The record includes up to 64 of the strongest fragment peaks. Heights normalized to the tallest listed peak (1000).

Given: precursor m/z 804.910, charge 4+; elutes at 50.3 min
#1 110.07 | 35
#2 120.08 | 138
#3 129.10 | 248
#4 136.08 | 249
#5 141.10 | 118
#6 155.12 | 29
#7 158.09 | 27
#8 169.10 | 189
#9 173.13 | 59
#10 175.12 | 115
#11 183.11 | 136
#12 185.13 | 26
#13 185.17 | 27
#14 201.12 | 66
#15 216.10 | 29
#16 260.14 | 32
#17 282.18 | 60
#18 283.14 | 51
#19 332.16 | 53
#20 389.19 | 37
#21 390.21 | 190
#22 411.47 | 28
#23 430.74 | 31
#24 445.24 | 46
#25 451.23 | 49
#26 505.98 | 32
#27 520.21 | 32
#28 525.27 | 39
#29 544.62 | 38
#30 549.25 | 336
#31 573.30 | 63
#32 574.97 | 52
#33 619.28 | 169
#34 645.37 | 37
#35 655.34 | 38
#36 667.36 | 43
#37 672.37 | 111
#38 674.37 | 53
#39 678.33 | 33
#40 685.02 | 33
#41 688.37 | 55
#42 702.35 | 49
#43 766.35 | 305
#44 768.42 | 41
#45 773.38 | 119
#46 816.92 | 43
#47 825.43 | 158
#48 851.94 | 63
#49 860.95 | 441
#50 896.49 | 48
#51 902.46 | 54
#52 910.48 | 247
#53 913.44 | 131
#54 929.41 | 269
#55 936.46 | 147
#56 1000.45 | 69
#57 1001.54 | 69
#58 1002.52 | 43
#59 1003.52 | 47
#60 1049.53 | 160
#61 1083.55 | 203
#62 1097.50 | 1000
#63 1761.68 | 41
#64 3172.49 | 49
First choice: MKEIAEAYLGKTVTNAVVTVPAYFNDSQR at M+1 - 90%
Modifications: none | Molecular formula: C143H227N37O45S | Calculated monoisotopic mass: 3214.6332 Da | Intensity explained: 75% | Protein: Heat shock cognate 71 kDa protein (HSPA8, P11142) | Location: 127-155 | Taxon: Homo sapiens | Stretches of unproven order: M1-K2, I4-A5, G10-T14, V18-V20, N25-D26, S27-Q28
Fragment matches: 175.12 is y1; 390.21 is y3; 619.28 is y5; 766.35 is y6; 929.41 is y7; 1000.45 is y8; 1097.50 is y9; 549.25 is y9²⁺; 260.14 is b2; 389.19 is b3; 573.30 is b5; 702.35 is b6; 773.38 is b7; 936.46 is b8; 1049.53 is b9; 525.27 is b9²⁺; 768.42 is b14²⁺; 825.43 is b15²⁺; 860.95 is b16²⁺; 910.48 is b17²⁺; 158.09 is y1-NH3; 816.92 is b15-NH3²⁺; 851.94 is b16-H2O²⁺; 1001.54 is b19-H2O²⁺; 141.10 is int. PA-CO; 169.10 is int. PA; 173.13 is int. TV-CO; 183.11 is int. TV-H2O; 185.13 is int. IA; 201.12 is int. TV; 216.10 is int. TN; 332.16 is int. PAY; 120.08 is immonium F; 136.08 is immonium Y

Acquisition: The sample originates from Homo sapiens. The peptides result from digestion with trypsin. Fragmented by HCD.